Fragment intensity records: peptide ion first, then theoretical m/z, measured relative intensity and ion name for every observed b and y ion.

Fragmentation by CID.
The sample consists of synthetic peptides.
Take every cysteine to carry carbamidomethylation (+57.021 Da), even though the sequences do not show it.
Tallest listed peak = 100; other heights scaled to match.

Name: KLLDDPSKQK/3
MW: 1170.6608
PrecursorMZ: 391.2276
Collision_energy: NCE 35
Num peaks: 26
138.089 1 y2++
147.113 1 y1
202.137 1 y3++
235.652 1 b4++
242.186 1 b2
245.653 1 y4++
275.171 1 y2
294.179 100 y5++
351.693 12 y6++
355.270 1 b3
385.208 6 b7++
403.266 1 y3
409.206 1 y7++
449.256 1 b8++
465.748 9 y8++
470.297 6 b4
490.298 4 y4
513.285 3 b9++
522.290 22 y9++
585.324 24 b5
587.351 3 y5
682.377 1 b6
702.378 1 y6
769.409 1 b7
817.405 1 y7
897.504 1 b8

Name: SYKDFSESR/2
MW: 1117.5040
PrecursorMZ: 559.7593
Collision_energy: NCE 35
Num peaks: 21
175.119 10 y1
247.616 1 b4++
251.103 35 b2
262.151 25 y2
313.151 1 y5++
321.150 1 b5++
379.198 3 b3
391.194 8 y3
429.187 3 b7++
434.712 87 y7++
478.226 18 y4
494.225 19 b4
516.243 18 y8++
625.294 41 y5
641.293 7 b5
728.325 4 b6
740.321 100 y6
857.368 8 b7
868.416 25 y7
944.400 8 b8
1031.479 1 y8

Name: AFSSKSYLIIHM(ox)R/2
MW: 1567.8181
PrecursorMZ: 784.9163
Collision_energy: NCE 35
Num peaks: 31
306.145 5 b3
322.154 9 y2
386.187 1 b7++
393.177 4 b4
459.213 37 y3
481.268 1 y7++
499.271 2 b9++
521.272 14 b5
524.784 2 y8++
572.297 57 y4
588.832 13 y9++
608.304 19 b6
624.343 1 b11++
632.348 19 y10++
675.864 48 y11++
685.381 43 y5
697.860 4 b12++
749.398 11 y12++
771.367 14 b7
798.465 27 y6
884.451 26 b8
961.529 43 y7
997.535 41 b9
1048.561 100 y8
1110.619 35 b10
1176.656 8 y9
1247.678 20 b11
1263.688 5 y10
1350.720 4 y11
1394.714 9 b12
1497.788 1 y12

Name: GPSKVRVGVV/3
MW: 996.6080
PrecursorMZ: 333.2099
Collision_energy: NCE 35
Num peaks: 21
118.086 5 y1
155.081 1 b2
185.608 1 b4++
217.155 1 y2
235.142 1 b5++
242.114 1 b3
274.176 1 y3
313.193 1 b6++
362.727 1 b7++
370.208 1 b4
373.245 1 y4
378.758 1 y7++
391.238 1 b8++
422.274 4 y8++
440.772 100 b9++
469.277 1 b5
470.801 1 y9++
529.346 1 y5
625.378 1 b6
628.414 1 y6
724.446 1 b7

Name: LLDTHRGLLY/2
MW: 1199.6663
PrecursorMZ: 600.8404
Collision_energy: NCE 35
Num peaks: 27
182.081 9 y1
227.175 4 b2
290.658 1 b5++
295.165 8 y2
311.190 1 y5++
342.202 5 b3
368.709 1 b6++
379.719 1 y6++
397.219 14 b7++
408.249 1 y3
430.243 8 y7++
443.250 2 b4
453.761 52 b8++
465.271 1 y4
487.756 28 y8++
510.303 100 b9++
544.298 14 y9++
580.309 4 b5
621.372 8 y5
736.410 6 b6
758.431 9 y6
793.432 9 b7
859.478 11 y7
906.516 19 b8
974.505 20 y8
1019.600 9 b9
1087.589 1 y9

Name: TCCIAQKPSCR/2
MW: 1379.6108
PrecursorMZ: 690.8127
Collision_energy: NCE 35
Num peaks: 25
262.086 9 b2
324.168 1 y5++
335.150 1 y2
388.198 1 y6++
422.116 12 b3
422.182 12 y3
431.699 1 b7++
480.225 1 b8++
480.258 1 y8++
519.234 100 y4
535.200 9 b4
560.273 31 y9++
606.237 8 b5
640.289 6 y10++
647.329 39 y5
734.296 9 b6
775.388 26 y6
846.425 38 y7
862.391 7 b7
959.444 14 b8
959.509 14 y8
1046.476 1 b9
1119.540 10 y9
1206.506 4 b10
1279.570 1 y10

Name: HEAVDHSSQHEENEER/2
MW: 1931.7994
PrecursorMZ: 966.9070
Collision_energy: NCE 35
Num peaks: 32
304.162 7 y2
338.146 9 b3
433.204 1 y3
437.214 9 b4
496.215 2 b9++
547.247 17 y4
552.241 52 b5
629.266 1 b11++
676.290 19 y5
689.300 18 b6
748.803 2 y12++
776.332 12 b7
798.338 1 y13++
805.332 26 y6
815.330 3 b14++
833.856 52 y14++
863.364 6 b8
942.391 31 y7
991.423 15 b9
1070.450 7 y8
1128.482 10 b10
1157.482 21 y9
1244.514 40 y10
1257.524 16 b11
1381.573 100 y11
1386.567 13 b12
1496.600 21 y12
1595.668 11 y13
1629.652 7 b14
1666.705 11 y14
1758.695 11 b15
1795.748 1 y15

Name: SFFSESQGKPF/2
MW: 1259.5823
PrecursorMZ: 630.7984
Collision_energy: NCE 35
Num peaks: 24
235.108 3 b2
263.139 47 y2
332.177 1 y6++
382.176 2 b3
391.234 3 y3
396.698 1 y7++
440.214 1 y8++
448.255 10 y4
469.208 1 b4
499.733 1 b9++
513.748 15 y9++
548.259 3 b10++
576.314 3 y5
587.282 1 y10++
598.251 4 b5
663.346 10 y6
685.283 2 b6
792.389 3 y7
813.341 8 b7
870.363 6 b8
879.421 10 y8
998.458 100 b9
1026.489 11 y9
1095.510 1 b10

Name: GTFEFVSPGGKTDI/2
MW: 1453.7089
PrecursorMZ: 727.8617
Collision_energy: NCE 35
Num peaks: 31
247.129 4 y2
306.145 1 b3
344.187 1 y7++
348.177 4 y3
435.187 5 b4
437.237 1 y9++
476.271 3 y4
510.772 1 y10++
533.293 4 y5
554.277 3 b11++
575.293 1 y11++
582.256 11 b5
590.314 5 y6
604.801 3 b12++
648.827 11 y12++
662.314 69 b13++
681.324 43 b6
687.367 90 y7
699.351 3 y13++
768.356 34 b7
774.399 100 y8
865.409 2 b8
873.468 27 y9
922.430 3 b9
979.452 4 b10
1020.536 16 y10
1107.547 13 b11
1149.579 5 y11
1208.595 15 b12
1296.647 1 y12
1323.622 5 b13

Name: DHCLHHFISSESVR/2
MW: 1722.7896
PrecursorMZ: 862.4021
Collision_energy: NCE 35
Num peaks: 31
253.093 1 b2
361.219 2 y3
413.124 2 b3
474.201 1 b7++
490.262 3 y4
526.208 4 b4
531.272 1 y9++
574.259 1 b9++
577.294 4 y5
617.775 2 b10++
656.344 4 y11++
663.267 5 b5
664.326 4 y6
682.296 2 b11++
736.359 14 y12++
775.346 7 b13++
777.410 6 y7
800.326 7 b6
804.889 100 y13++
924.479 12 y8
947.394 3 b7
1060.478 2 b8
1061.537 17 y9
1147.510 1 b9
1198.596 10 y10
1234.542 1 b10
1311.680 3 y11
1363.585 1 b11
1450.617 1 b12
1471.711 1 y12
1549.685 4 b13

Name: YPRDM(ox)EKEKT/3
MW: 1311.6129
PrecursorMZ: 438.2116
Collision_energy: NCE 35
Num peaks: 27
189.105 1 y3++
209.116 1 b3++
248.160 1 y2
253.153 1 y4++
261.123 1 b2
266.629 1 b4++
317.674 1 y5++
340.147 1 b5++
377.203 4 y3
391.192 7 y6++
404.668 16 b6++
417.224 100 b3
448.705 1 y7++
468.716 3 b7++
505.298 2 y4
526.756 3 y8++
532.251 12 b4
533.237 14 b8++
575.282 28 y9++
597.285 59 b9++
634.341 1 y5
679.287 1 b5
781.376 1 y6
808.329 1 b6
896.403 1 y7
936.424 2 b7
1065.467 1 b8

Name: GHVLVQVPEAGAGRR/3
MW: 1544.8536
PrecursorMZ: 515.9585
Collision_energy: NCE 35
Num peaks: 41
147.582 1 b3++
166.114 1 y2++
175.119 1 y1
195.088 18 b2
204.124 1 b4++
230.143 1 y4++
258.654 1 y5++
294.156 21 b3
294.172 21 y6++
317.687 1 b6++
331.220 1 y2
358.694 1 y7++
388.242 1 y3
407.220 11 y8++
407.240 11 b4
415.748 1 b8++
456.754 3 y9++
459.279 1 y4
480.269 1 b9++
506.309 5 b5
516.300 1 y5
520.783 1 y10++
544.298 1 b11++
570.318 31 y11++
579.817 1 b12++
587.337 1 y6
626.860 90 y12++
634.367 1 b6
676.394 100 y13++
686.378 1 b14++
716.380 1 y7
733.436 2 b7
813.433 1 y8
830.488 1 b8
912.501 1 y9
959.531 1 b9
1030.568 1 b10
1040.560 1 y10
1087.589 1 b11
1139.628 1 y11
1215.648 1 b13